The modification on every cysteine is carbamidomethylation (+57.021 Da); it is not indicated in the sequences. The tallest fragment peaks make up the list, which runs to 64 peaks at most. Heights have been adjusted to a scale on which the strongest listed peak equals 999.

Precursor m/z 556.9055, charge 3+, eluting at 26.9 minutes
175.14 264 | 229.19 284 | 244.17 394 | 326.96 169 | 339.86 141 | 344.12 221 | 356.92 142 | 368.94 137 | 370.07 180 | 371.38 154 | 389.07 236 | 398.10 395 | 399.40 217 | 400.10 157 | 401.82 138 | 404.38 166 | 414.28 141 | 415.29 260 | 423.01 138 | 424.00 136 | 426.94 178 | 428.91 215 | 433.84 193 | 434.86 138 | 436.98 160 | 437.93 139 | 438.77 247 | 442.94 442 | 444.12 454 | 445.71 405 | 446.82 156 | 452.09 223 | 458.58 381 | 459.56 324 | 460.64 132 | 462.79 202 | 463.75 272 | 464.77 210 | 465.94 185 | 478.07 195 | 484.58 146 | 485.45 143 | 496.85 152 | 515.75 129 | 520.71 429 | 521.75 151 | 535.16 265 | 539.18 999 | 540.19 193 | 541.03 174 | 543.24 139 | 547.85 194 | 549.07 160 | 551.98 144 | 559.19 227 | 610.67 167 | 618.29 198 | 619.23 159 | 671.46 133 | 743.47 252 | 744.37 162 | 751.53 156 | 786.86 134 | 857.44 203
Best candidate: NNDAPGNENGFSGGYR (very strong, 99%)
Bonds covered: 8 of 15
Protein match: RGG repeats nuclear RNA binding protein C (RGGC, Q9LVT8)
Measured neutral mass: 1667.695 Da
Peak annotations:
- y1, 175.14
- b2, 229.19
- b3, 344.12
- b4-NH3 or b8-H2O^2, 398.10
- b4, 415.29
- y4, 452.09
- b9^2, 463.75
- y5, 539.18
- y5+i, 540.19
- y7, 743.47
- y8, 857.44

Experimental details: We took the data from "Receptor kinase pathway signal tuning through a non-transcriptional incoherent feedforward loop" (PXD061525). The sample under study is from Arabidopsis thaliana. Recorded for this sample: treatment: CLE45 peptide; material: seedlings; dose: 20 nM; time: 2 h treatment; extract: anti-GFP immunoprecipitate, MAKR5 gel band 60-100 kDa. enzyme=trypsin. Instrument | Orbitrap Fusion. Fragment masses are of low resolution, good to about 0.5 m/z.